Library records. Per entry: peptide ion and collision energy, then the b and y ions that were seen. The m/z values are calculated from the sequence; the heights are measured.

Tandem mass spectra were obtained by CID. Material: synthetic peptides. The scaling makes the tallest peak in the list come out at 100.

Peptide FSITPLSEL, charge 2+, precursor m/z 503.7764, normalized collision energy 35
- 235.1077 (1) "b2"
- 261.1445 (4) "y2"
- 348.1765 (15) "y3"
- 348.1918 (15) "b3"
- 449.2395 (67) "b4"
- 461.2606 (3) "y4"
- 546.2922 (1) "b5"
- 558.3134 (100) "y5"
- 659.3610 (23) "y6"
- 659.3763 (23) "b6"
- 746.4083 (13) "b7"
- 772.4451 (1) "y7"
- 859.4771 (1) "y8"
- 875.4509 (20) "b8"

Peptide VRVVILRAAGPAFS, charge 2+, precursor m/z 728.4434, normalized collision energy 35
- 253.1183 (4) "y2"
- 256.1768 (11) "b2"
- 324.1554 (1) "y3"
- 355.2452 (5) "b3"
- 418.7951 (18) "b7^2"
- 421.2082 (4) "y4"
- 445.2481 (5) "y9^2"
- 454.3136 (12) "b4"
- 478.2296 (7) "y5"
- 489.8322 (9) "b9^2"
- 501.7902 (3) "y10^2"
- 518.3429 (12) "b10^2"
- 549.2667 (4) "y6"
- 551.3244 (7) "y11^2"
- 567.3977 (20) "b5"
- 602.3879 (20) "b12^2"
- 620.3038 (5) "y7"
- 675.9221 (100) "b13^2"
- 678.9092 (7) "y13^2"
- 680.4818 (14) "b6"
- 776.4050 (12) "y8"
- 836.5829 (5) "b7"
- 889.4890 (21) "y9"
- 907.6200 (2) "b8"
- 978.6571 (3) "b9"
- 1002.5731 (23) "y10"
- 1035.6786 (2) "b10"
- 1101.6415 (27) "y11"
- 1132.7313 (1) "b11"
- 1200.7100 (55) "y12"
- 1203.7684 (2) "b12"
- 1350.8368 (1) "b13"
- 1356.8110 (1) "y13"

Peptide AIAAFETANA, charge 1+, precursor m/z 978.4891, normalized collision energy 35
- 275.1350 (1) "y3"
- 327.2027 (1) "b4"
- 376.1827 (1) "y4"
- 474.2711 (3) "b5"
- 505.2253 (5) "y5"
- 603.3137 (21) "b6"
- 652.2937 (10) "y6"
- 704.3614 (31) "b7"
- 723.3308 (7) "y7"
- 775.3985 (100) "b8"
- 794.3679 (9) "y8"
- 889.4414 (79) "b9"
- 907.4520 (7) "y9"

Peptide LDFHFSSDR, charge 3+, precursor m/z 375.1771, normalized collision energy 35
- 145.5766 (1) "y2^2"
- 175.1190 (24) "y1"
- 189.0926 (1) "y3^2"
- 229.1183 (100) "b2"
- 232.6086 (1) "y4^2"
- 257.1264 (17) "b4^2"
- 290.1459 (3) "y2"
- 306.1428 (34) "y5^2"
- 374.6723 (1) "y6^2"
- 376.1867 (1) "b3"
- 377.1779 (3) "y3"
- 464.2100 (51) "y4"
- 475.2061 (5) "b8^2"
- 513.2456 (20) "b4"
- 611.2784 (57) "y5"
- 660.3140 (1) "b5"
- 747.3461 (1) "b6"
- 748.3373 (3) "y6"
- 834.3781 (1) "b7"

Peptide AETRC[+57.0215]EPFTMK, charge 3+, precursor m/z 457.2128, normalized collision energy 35
- 147.1128 (1) "y1"
- 190.1041 (1) "y3^2"
- 201.0870 (11) "b2"
- 229.6215 (1) "b4^2"
- 278.1533 (1) "y2"
- 302.1347 (1) "b3"
- 309.6368 (1) "b5^2"
- 312.1647 (17) "y5^2"
- 374.1581 (12) "b6^2"
- 376.6860 (1) "y6^2"
- 379.2010 (2) "y3"
- 422.6845 (2) "b7^2"
- 456.7013 (1) "y7^2"
- 458.2358 (1) "b4"
- 496.2187 (1) "b8^2"
- 526.2694 (3) "y4"
- 534.7519 (2) "y8^2"
- 585.2758 (100) "y9^2"
- 612.2628 (1) "b10^2"
- 618.2664 (1) "b5"
- 623.3221 (28) "y5"
- 649.7970 (10) "y10^2"
- 747.3090 (5) "b6"
- 752.3647 (1) "y6"
- 844.3618 (1) "b7"
- 912.3954 (1) "y7"
- 991.4302 (1) "b8"
- 1092.4779 (1) "b9"

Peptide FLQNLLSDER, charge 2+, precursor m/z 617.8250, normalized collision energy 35
- 175.1190 (2) "y1"
- 261.1598 (17) "b2"
- 304.1616 (49) "y2"
- 310.1559 (1) "y5^2"
- 389.2183 (15) "b3"
- 419.1885 (23) "y3"
- 423.7194 (1) "y7^2"
- 487.7487 (61) "y8^2"
- 503.2613 (11) "b4"
- 506.2205 (100) "y4"
- 544.2908 (9) "y9^2"
- 729.4294 (37) "b6"
- 732.3887 (19) "y6"
- 816.4614 (6) "b7"
- 846.4316 (59) "y7"
- 931.4883 (12) "b8"
- 974.4902 (47) "y8"
- 1060.5310 (4) "b9"
- 1087.5742 (3) "y9"

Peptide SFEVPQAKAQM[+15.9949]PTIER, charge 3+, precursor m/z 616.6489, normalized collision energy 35
- 175.1190 (1) "y1"
- 209.1264 (1) "y3^2"
- 235.1077 (5) "b2"
- 304.1616 (1) "y2"
- 308.1767 (1) "y5^2"
- 364.1503 (11) "b3"
- 381.6944 (1) "y6^2"
- 417.2456 (1) "y3"
- 463.2187 (18) "b4"
- 479.7533 (1) "b9^2"
- 481.2422 (1) "y8^2"
- 518.2933 (1) "y4"
- 543.7825 (1) "b10^2"
- 545.2897 (1) "y9^2"
- 560.2715 (1) "b5"
- 580.8082 (1) "y10^2"
- 644.8375 (1) "y11^2"
- 665.8267 (1) "b12^2"
- 688.3301 (1) "b6"
- 693.3639 (100) "y12^2"
- 716.3505 (1) "b13^2"
- 742.8981 (13) "y13^2"
- 759.3672 (1) "b7"
- 762.3815 (1) "y6"
- 772.8925 (1) "b14^2"
- 807.4194 (24) "y14^2"
- 837.4138 (1) "b15^2"
- 880.9536 (1) "y15^2"
- 887.4622 (1) "b8"
- 890.4400 (1) "y7"
- 958.4993 (1) "b9"
- 961.4772 (1) "y8"
- 1086.5579 (1) "b10"
- 1089.5721 (1) "y9"
- 1160.6093 (1) "y10"
- 1233.5933 (1) "b11"

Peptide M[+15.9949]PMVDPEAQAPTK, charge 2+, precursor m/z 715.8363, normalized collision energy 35
- 245.0954 (4) "b2"
- 308.1767 (3) "y6^2"
- 345.2133 (13) "y3"
- 376.1359 (8) "b3"
- 416.2504 (14) "y4"
- 421.2243 (3) "y8^2"
- 475.2043 (9) "b4"
- 478.7378 (12) "y9^2"
- 528.2720 (5) "y10^2"
- 544.3090 (6) "y5"
- 590.2313 (54) "b5"
- 615.3461 (59) "y6"
- 642.3187 (13) "y12^2"
- 687.2841 (14) "b6"
- 744.3887 (7) "y7"
- 816.3267 (3) "b7"
- 841.4414 (100) "y8"
- 887.3638 (8) "b8"
- 956.4683 (25) "y9"
- 1015.4223 (9) "b9"
- 1055.5367 (15) "y10"
- 1183.5122 (4) "b11"
- 1186.5773 (1) "y11"
- 1283.6300 (2) "y12"
- 1284.5599 (4) "b12"

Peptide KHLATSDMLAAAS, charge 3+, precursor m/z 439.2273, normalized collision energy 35
- 177.0870 (1) "y2"
- 190.1263 (1) "b3^2"
- 225.6448 (2) "b4^2"
- 248.1241 (1) "y3"
- 266.1612 (4) "b2"
- 276.1686 (3) "b5^2"
- 319.1612 (2) "y4"
- 319.6847 (3) "b6^2"
- 377.1981 (8) "b7^2"
- 379.2452 (3) "b3"
- 432.2453 (1) "y5"
- 442.7184 (1) "b8^2"
- 450.2823 (4) "b4"
- 499.2604 (5) "b9^2"
- 534.7789 (5) "b10^2"
- 551.3300 (2) "b5"
- 563.2858 (1) "y6"
- 570.2975 (15) "b11^2"
- 594.2899 (4) "y12^2"
- 605.8161 (100) "b12^2"
- 638.3621 (8) "b6"
- 678.3127 (2) "y7"
- 753.3890 (1) "b7"
- 765.3447 (1) "y8"
- 866.3924 (1) "y9"
- 884.4294 (1) "b8"
- 937.4295 (1) "y10"
- 997.5135 (1) "b9"
- 1050.5135 (1) "y11"
- 1068.5507 (1) "b10"

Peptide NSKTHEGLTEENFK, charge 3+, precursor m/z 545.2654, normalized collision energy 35
- 165.5922 (1) "b3^2"
- 202.0822 (3) "b2"
- 204.6157 (1) "y3^2"
- 216.1161 (1) "b4^2"
- 269.1370 (1) "y4^2"
- 284.6455 (4) "b5^2"
- 294.1812 (4) "y2"
- 330.1772 (1) "b3"
- 349.1668 (13) "b6^2"
- 377.6776 (12) "b7^2"
- 384.1821 (8) "y6^2"
- 408.2242 (10) "y3"
- 431.2249 (1) "b4"
- 434.2196 (10) "b8^2"
- 469.2349 (1) "y8^2"
- 484.7434 (5) "b9^2"
- 533.7562 (100) "y9^2"
- 537.2667 (25) "y4"
- 549.2647 (2) "b10^2"
- 568.2838 (14) "b5"
- 602.2856 (5) "y10^2"
- 613.7860 (7) "b11^2"
- 652.8095 (19) "y11^2"
- 666.3093 (29) "y5"
- 670.8075 (5) "b12^2"
- 697.3264 (2) "b6"
- 716.8570 (30) "y12^2"
- 744.3417 (11) "b13^2"
- 754.3478 (4) "b7"
- 760.3730 (28) "y13^2"
- 767.3570 (49) "y6"
- 867.4319 (3) "b8"
- 880.4411 (7) "y7"
- 937.4625 (17) "y8"
- 968.4796 (1) "b9"
- 1066.5051 (4) "y9"
- 1097.5222 (1) "b10"
- 1203.5641 (1) "y10"
- 1226.5648 (1) "b11"
- 1304.6117 (1) "y11"
- 1340.6077 (1) "b12"

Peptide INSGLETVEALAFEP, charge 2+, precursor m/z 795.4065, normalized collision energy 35
- 228.1343 (1) "b2"
- 245.1132 (8) "y2"
- 315.1663 (1) "b3"
- 372.1878 (1) "b4"
- 392.1816 (11) "y3"
- 463.2187 (40) "y4"
- 485.2718 (7) "b5"
- 576.3028 (13) "y5"
- 614.3144 (28) "b6"
- 647.3399 (39) "y6"
- 715.3621 (31) "b7"
- 776.3825 (78) "y7"
- 814.4305 (49) "b8"
- 875.4509 (12) "y8"
- 943.4731 (39) "b9"
- 976.4986 (11) "y9"
- 1014.5102 (24) "b10"
- 1105.5411 (7) "y10"
- 1127.5942 (100) "b11"
- 1198.6313 (54) "b12"
- 1218.6252 (2) "y11"
- 1275.6467 (6) "y12"
- 1345.6998 (75) "b13"
- 1362.6787 (7) "y13"
- 1474.7424 (95) "b14"
- 1476.7217 (13) "y14"

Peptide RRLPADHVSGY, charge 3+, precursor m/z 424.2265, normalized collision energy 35
- 157.1084 (1) "b2^2"
- 182.0812 (45) "y1"
- 239.1026 (36) "y2"
- 262.1768 (1) "b4^2"
- 313.2095 (1) "b2"
- 326.1347 (24) "y3"
- 339.1481 (40) "y6^2"
- 355.2088 (59) "b6^2"
- 374.6667 (1) "y7^2"
- 423.7383 (2) "b7^2"
- 473.2725 (98) "b8^2"
- 479.7351 (1) "y9^2"
- 516.7885 (70) "b9^2"
- 545.2993 (100) "b10^2"
- 562.2620 (1) "y5"
- 594.3834 (1) "b5"
- 677.2889 (1) "y6"
- 709.4104 (14) "b6"
- 845.3788 (1) "y8"
- 958.4629 (1) "y9"

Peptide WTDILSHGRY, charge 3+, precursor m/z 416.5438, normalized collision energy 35
- 182.0812 (7) "y1"
- 198.1055 (1) "y3^2"
- 266.6350 (13) "y4^2"
- 288.1343 (10) "b2"
- 310.1510 (16) "y5^2"
- 338.1823 (4) "y2"
- 366.6930 (16) "y6^2"
- 395.2037 (16) "y3"
- 403.1612 (6) "b3"
- 423.2350 (29) "y7^2"
- 427.2138 (1) "b7^2"
- 480.7485 (100) "y8^2"
- 516.2453 (2) "b4"
- 531.2723 (71) "y9^2"
- 532.2626 (43) "y4"
- 533.7751 (7) "b9^2"
- 619.2947 (8) "y5"
- 629.3293 (1) "b5"
- 716.3614 (1) "b6"
- 732.3787 (1) "y6"
- 845.4628 (1) "y7"